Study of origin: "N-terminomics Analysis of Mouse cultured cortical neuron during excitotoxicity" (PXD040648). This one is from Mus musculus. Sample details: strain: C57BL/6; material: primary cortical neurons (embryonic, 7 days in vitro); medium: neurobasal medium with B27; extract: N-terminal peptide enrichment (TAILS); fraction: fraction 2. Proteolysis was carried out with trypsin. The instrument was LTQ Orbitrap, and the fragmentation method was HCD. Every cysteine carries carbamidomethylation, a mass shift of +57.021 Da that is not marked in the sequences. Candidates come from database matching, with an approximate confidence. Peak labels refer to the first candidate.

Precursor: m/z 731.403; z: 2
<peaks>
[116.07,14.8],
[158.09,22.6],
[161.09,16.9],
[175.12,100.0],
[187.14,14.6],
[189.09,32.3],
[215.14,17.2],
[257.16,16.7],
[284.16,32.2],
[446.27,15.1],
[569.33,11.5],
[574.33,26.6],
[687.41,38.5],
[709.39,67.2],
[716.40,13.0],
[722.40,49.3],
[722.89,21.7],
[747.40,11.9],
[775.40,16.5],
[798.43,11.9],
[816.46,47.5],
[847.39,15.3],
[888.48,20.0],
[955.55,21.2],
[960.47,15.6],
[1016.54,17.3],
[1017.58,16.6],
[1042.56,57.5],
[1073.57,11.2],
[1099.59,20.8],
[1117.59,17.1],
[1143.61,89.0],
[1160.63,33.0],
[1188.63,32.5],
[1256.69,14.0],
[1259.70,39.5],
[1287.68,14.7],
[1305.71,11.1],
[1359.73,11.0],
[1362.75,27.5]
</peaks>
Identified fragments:
- 175.12: y1 +R
- 446.27: y4 +TAV
- 574.33: y5 +Q
- 687.41: y6 +I
- 816.46: y7 +E
- 1160.63: y10 +TSR
- 189.09: b2 +ST
- 775.40: b7
- 888.48: b8 +I
- 1016.54: b9 +Q
- 1117.59: b10 +T
- 1188.63: b11 +A
- 1287.68: b12 +V
- 158.09: y1-NH3
- 257.16: y2-NH3
- 1042.56: y9-NH3
- 1143.61: y10-NH3
- 1256.69: y11-NH3
- 284.16: b3-H2O
- 161.09: a2
- 747.40: a7
- 1259.70: a12
- 722.40: prec-H2O²⁺
- 722.89: prec-NH3²⁺
- 187.14: internal TI-CO
- 215.14: internal TI
Top candidate: STITSREIQTAVR
Match probability: 99%
Mods: none
Formula: C60H108N20O22
Monoisotopic mass: 1460.7947 Da
Explained intensity: 75%
Cleavages seen: 9 of 12
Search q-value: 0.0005
Measured neutral mass: 1460.791 Da